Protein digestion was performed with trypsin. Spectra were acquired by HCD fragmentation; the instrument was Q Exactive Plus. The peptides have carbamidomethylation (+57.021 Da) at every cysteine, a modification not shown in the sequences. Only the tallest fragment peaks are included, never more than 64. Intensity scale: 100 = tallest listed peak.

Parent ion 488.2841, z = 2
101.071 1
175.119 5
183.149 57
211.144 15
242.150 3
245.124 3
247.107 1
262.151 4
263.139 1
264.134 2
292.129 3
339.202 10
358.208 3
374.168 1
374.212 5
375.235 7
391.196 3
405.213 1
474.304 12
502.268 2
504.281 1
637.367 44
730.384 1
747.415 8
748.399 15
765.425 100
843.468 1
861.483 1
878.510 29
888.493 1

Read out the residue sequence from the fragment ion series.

From precursor m/z 488.2841 and charge 2+, the neutral mass comes to 974.554 Da.

y ladder as read from the C-terminus, with water plus a proton (19.018) as the base:
y1 175.119: +156.101 = R
y2 262.151: +87.032 = S
y3 375.235: +113.084 = L/I
y4 474.304: +99.069 = V
y5 637.367: +163.063 = Y
y6 765.425: +128.058 = Q
y7 878.510: +113.085 = L/I
Last y ion to MH+: 97.05 = P

b ladder, read from the N-terminal end, beginning with a proton (1.007):
b2 211.144: +210.137 = a gap (could be L/I + P, in either order)
b3 339.202: +128.058 = Q
b4 502.268: +163.066 = Y

Answer: the peptide is PIQYVLSR, with calculated mass 974.555 Da. Caveat: nothing in these steps tells L from I.

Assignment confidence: 99%
Peak identities: 101.071 imm. Q, 175.119 y1, 183.149 a2, 211.144 b2, 242.150 int(IQ), 245.124 y2-NH3, 262.151 y2, 263.139 int(YV), 264.134 int(QY-CO), 292.129 int(QY), 339.202 b3, 358.208 y3-NH3, 374.212 y6-H2O^2+, 375.235 y3, 391.196 int(QYV), 405.213 int(IQY), 474.304 y4, 502.268 b4, 504.281 int(IQYV), 637.367 y5, 747.415 y6-H2O, 748.399 y6-NH3, 765.425 y6, 861.483 y7-NH3, 878.510 y7